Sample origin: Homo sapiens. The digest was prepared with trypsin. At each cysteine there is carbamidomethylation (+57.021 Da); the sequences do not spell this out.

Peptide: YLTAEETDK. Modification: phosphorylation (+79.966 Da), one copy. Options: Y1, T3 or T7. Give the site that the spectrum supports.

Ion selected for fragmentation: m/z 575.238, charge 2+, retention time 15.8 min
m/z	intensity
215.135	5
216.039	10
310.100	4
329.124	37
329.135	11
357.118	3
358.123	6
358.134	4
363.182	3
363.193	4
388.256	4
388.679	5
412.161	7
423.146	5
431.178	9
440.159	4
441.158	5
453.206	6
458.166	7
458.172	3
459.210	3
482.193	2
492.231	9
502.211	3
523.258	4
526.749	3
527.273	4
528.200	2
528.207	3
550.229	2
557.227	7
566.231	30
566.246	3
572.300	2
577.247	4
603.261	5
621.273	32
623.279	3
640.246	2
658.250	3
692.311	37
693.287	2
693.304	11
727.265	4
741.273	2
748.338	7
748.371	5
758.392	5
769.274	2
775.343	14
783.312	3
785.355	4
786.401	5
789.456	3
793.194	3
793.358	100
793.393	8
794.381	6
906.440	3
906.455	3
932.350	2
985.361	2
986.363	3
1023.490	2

The peptide is Y[+79.9663]LTAEETDK; the site is Y1. The site that agrees with b2 at 357.118, y7 at 793.358 and y8 at 906.440 is Y1 and not T3. y5 at 621.273, y6 at 692.311 and y7 at 793.358: consistent with Y1, not with T7.

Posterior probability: 0.99
Peaks accounted for: 216.039 a1, 329.124 a2, 357.118 b2, 363.193 y3, 431.178 internal TAEE, 440.159 b3-H2O, 458.166 b3, 492.231 y4, 566.231 prec-H2O++, 603.261 y5-H2O, 621.273 y5, 640.246 b5-H2O, 658.250 b5, 692.311 y6, 769.274 b6-H2O, 775.343 y7-H2O, 793.358 y7, 906.440 y8, 985.361 b8-H2O